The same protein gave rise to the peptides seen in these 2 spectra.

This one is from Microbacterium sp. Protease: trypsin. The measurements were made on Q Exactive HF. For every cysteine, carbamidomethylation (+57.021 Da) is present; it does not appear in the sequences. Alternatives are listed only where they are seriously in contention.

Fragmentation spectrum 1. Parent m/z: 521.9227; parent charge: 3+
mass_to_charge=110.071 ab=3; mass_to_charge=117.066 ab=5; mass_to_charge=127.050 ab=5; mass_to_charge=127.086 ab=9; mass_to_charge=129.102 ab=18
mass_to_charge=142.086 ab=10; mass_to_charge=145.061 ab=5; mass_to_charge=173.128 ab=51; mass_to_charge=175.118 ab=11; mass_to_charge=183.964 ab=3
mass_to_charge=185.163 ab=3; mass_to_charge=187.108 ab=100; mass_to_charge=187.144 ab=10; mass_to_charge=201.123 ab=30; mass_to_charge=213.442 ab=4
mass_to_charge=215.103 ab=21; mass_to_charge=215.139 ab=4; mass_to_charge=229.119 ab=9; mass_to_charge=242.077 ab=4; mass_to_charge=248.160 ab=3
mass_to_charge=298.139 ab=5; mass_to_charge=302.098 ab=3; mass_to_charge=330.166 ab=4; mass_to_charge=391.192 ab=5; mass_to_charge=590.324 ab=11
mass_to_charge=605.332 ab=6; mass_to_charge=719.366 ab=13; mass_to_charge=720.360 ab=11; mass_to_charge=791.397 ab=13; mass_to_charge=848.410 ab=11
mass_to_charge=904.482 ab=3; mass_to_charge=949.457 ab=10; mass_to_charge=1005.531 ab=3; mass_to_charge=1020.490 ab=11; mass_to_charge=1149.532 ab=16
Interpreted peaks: 175.12 y1 +R, 391.19 y3 +SE, 590.32 y5 +AK, 719.37 y6 +E, 848.41 y7 +E, 949.46 y8 +T, 1020.49 y9 +A, 1149.53 y10 +E, 215.10 b2 +DV, 298.14 b3-H2O, 187.11 a2, 173.13 internal VT-CO, 201.12 internal VT, 229.12 internal VE, 330.17 internal TVE
Match: DVTVEATEEAKSER
Match probability: 0.99

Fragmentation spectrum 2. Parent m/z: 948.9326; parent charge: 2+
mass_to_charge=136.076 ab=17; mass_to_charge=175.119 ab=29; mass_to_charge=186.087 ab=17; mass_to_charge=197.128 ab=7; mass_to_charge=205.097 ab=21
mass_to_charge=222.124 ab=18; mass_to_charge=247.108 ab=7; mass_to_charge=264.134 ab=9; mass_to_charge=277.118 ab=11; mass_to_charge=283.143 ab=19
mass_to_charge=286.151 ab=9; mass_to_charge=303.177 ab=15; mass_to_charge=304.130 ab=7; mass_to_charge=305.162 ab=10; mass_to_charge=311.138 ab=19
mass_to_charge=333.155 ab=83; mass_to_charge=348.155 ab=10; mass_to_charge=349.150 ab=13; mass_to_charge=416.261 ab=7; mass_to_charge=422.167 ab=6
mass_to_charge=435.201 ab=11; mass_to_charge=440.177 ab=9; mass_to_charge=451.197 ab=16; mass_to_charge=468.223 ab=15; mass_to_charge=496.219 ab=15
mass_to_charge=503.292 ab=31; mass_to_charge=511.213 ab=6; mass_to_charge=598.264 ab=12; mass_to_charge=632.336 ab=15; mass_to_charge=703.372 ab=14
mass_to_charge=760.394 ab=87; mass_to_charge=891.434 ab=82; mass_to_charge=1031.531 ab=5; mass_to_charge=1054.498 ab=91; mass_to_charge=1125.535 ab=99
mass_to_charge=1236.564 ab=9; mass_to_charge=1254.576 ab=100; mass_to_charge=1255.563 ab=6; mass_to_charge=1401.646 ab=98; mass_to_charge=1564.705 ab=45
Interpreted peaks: 175.12 y1 +R, 303.18 y2 +Q, 416.26 y3 +I, 503.29 y4 +S, 632.34 y5 +E, 703.37 y6 +A, 760.39 y7 +G, 891.43 y8 +M, 1054.50 y9 +Y, 1125.54 y10 +A, 1254.58 y11 +E, 1401.65 y12 +F, 1564.71 y13 +Y, 205.10 b2 +FG, 333.16 b3 +Q, 496.22 b4 +Y, 286.15 y2-NH3, 1236.56 y11-H2O, 305.16 a3, 468.22 a4, 186.09 internal GQ, 277.12 internal FE, 283.14 internal YF-CO, 311.14 internal YF, 348.16 internal FEA, 349.15 internal GQY, 136.08 Y immonium
Match: FGQYFEAYMGAESIQR
Match probability: 0.99

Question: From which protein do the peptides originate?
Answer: DNA-directed RNA polymerase subunit beta' (rpoC, A0AAJ5VCT3, Microbacterium maritypicum).

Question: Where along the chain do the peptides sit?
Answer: FGQYFEAYMGAESIQR (248-263), DVTVEATEEAKSER (1242-1255).

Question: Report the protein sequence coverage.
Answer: Covered: 30 of 1291 residues = 2%.